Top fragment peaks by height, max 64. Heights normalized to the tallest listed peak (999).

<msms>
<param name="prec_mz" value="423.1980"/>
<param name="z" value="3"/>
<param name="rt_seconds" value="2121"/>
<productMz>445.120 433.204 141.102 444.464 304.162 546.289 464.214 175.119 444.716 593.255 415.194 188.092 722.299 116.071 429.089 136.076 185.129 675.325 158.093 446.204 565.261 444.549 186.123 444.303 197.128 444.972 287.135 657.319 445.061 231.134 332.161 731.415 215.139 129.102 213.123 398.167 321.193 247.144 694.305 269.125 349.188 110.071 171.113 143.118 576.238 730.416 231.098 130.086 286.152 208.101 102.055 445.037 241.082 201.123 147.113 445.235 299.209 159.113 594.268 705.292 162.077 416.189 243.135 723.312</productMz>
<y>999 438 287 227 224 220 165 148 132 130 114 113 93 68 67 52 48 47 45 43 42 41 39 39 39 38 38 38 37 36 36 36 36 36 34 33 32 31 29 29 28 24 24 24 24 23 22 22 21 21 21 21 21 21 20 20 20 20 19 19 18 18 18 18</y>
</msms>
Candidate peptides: {"[+57.0215]-KYDEELEER": "moderate", "K[+57.0215]YDEELEER": "very weak"}
Protein: Transgelin (TAGLN, Q01995); Protein positions: 21-29; Organism: Homo sapiens; Measured neutral mass: 1266.572 Da
What each peak is (first sequence):
immonium E 102.055
immonium Y 136.076
y1-NH3 158.093
y1 175.119
b1 186.123
y3-H2O²⁺ 208.101
internal EL-CO 215.139
internal EL 243.135
y2-H2O 286.152
y2-NH3 287.135
y2 304.162
a2 321.193
b2-NH3 332.161
b2 349.188
y3-H2O 415.194
y3 433.204
b3-H2O 446.204
b3 464.214
y4 546.289
a4 565.261
b4 593.255
y5-H2O 657.319
y5 675.325
a5 694.305
b5 722.299

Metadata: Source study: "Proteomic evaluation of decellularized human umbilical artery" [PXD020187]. The sample material stems from Homo sapiens. Conditions of this sample: material: umbilical artery; treatment: native (not decellularized). Peptides were produced with trypsin as the protease. Instrument: LTQ; fragmentation: HCD.